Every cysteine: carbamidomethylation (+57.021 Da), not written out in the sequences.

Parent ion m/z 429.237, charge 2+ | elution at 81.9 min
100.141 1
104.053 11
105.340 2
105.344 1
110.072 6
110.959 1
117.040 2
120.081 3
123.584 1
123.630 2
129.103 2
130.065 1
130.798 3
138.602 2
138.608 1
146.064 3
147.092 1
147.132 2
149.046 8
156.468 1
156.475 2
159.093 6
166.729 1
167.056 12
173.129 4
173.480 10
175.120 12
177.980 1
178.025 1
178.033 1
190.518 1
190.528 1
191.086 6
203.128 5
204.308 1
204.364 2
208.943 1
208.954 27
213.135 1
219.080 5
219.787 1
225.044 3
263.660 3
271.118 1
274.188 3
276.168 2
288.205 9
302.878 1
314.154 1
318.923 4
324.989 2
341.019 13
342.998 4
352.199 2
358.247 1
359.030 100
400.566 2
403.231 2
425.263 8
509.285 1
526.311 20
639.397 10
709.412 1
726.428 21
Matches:
1) MSITHIR: near certain, 99%
Mods: none
Calculated mass: 856.4589 Da
Taxon: Nitratidesulfovibrio vulgaris
Precursor neutral mass: 856.459 Da
Specificity: one end was not made by the enzyme
Stretches of unproven order: none
Peaks accounted for: y6 (726.428), y4 (526.311), y1 (175.120), Imm-M (104.053), y5 (639.397), y2 (288.205), y3 (425.263), a2 (191.086), Imm-H (110.072), b2 (219.080), y4^2+ (263.660), int ITH (352.199), b3-H2O (314.154), y4-NH3 (509.285)

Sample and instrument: Sample from Nitratidesulfovibrio vulgaris str. Hildenborough. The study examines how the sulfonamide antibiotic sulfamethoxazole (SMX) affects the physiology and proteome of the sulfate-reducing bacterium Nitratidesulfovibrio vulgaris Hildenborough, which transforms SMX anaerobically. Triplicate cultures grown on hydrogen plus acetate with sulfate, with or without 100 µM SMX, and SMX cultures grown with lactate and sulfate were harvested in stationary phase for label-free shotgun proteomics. Recorded for this sample: strain: Hildenborough DSM 644; material: whole cell pellet; treatment: no sulfamethoxazole; dose: 0 µM; medium: hydrogen, acetate, sulfate; time: day 31, late stationary phase; extract: tryptic digest of crude extract. The digestion used trypsin. The spectra come from Orbitrap Fusion, and fragmentation was by HCD.